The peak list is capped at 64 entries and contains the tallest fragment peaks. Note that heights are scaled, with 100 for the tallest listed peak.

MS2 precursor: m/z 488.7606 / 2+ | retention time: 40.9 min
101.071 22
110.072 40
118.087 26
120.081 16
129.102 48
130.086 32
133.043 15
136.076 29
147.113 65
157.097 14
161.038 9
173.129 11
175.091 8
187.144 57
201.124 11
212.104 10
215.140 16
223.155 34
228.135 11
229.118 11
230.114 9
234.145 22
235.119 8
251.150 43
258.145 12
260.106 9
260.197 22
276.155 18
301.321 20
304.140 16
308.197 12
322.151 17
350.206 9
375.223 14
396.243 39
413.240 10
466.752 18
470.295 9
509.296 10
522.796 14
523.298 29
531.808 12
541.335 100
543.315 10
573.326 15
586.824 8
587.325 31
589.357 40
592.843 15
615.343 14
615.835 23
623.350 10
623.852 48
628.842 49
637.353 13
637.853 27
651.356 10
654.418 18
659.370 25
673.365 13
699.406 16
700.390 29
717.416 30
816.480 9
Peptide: GCVQTLVEK [very high]
Precursor error: +0.7 ppm
Explained intensity: 27%
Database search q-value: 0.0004
Precursor neutral mass: 975.507 Da
Labelled peaks: imm(Q) at 101.071 | y1-H2O at 129.102 | y1-NH3 at 130.086 | a2 at 133.043 | y1 at 147.113 | b2 at 161.038 | y2-H2O at 258.145 | b3 at 260.106 | y2 at 276.155 | y6-H2O++ at 350.206 | y3 at 375.223 | y4-H2O at 470.295 | y5 at 589.357 | y6-H2O at 699.406 | y6-NH3 at 700.390 | y6 at 717.416 | y7 at 816.480

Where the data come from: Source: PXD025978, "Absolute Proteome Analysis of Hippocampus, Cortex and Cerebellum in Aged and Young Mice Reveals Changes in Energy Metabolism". Organism(s): Mus musculus. Sample conditions: strain: C57BL/10J; extract: SDS lysate, MED FASP LysC and trypsin digest. Digest: trypsin. Mass spectrometer Q Exactive HF, fragmentation HCD.